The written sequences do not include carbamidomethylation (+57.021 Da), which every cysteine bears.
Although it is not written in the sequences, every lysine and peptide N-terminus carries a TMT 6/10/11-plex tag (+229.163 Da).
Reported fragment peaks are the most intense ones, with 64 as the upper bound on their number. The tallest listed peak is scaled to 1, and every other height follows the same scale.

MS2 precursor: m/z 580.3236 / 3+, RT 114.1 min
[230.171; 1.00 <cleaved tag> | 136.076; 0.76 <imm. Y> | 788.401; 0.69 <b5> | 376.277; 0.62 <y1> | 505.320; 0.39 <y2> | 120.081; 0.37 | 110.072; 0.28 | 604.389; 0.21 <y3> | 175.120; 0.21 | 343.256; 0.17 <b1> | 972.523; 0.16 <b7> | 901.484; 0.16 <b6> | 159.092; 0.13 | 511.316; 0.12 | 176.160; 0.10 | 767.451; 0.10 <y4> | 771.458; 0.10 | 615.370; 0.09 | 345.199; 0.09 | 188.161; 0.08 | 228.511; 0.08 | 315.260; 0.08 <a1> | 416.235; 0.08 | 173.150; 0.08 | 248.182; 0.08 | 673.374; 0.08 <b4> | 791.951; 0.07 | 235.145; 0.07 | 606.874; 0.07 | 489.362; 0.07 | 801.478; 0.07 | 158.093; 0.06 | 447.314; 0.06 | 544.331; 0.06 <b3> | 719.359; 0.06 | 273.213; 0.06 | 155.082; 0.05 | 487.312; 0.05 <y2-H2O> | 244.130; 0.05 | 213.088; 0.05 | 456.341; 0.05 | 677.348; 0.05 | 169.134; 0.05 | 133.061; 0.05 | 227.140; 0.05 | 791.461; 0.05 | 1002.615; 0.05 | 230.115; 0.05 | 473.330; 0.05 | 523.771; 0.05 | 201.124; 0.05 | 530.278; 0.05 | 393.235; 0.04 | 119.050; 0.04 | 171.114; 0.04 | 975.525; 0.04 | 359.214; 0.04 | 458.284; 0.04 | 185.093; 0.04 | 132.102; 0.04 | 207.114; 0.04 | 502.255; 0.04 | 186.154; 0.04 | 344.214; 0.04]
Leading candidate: LSNEDLAYVEK
Confidence: 0.99
Not ruled out: nothing close
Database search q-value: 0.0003; Source protein: Actin cytoskeleton-regulatory complex protein SLA1 (SLA1, P32790); Protein positions: 538-548; Organism: Saccharomyces cerevisiae; Precursor neutral mass: 1737.949 Da; Stretches of unproven order: S2-N3

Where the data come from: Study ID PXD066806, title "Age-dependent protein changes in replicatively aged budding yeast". The sample analysed here came from Saccharomyces cerevisiae. Sample conditions: strain: BY4743 (diploid); material: isolated nuclei. Digest: trypsin. Spectra were acquired on Q Exactive.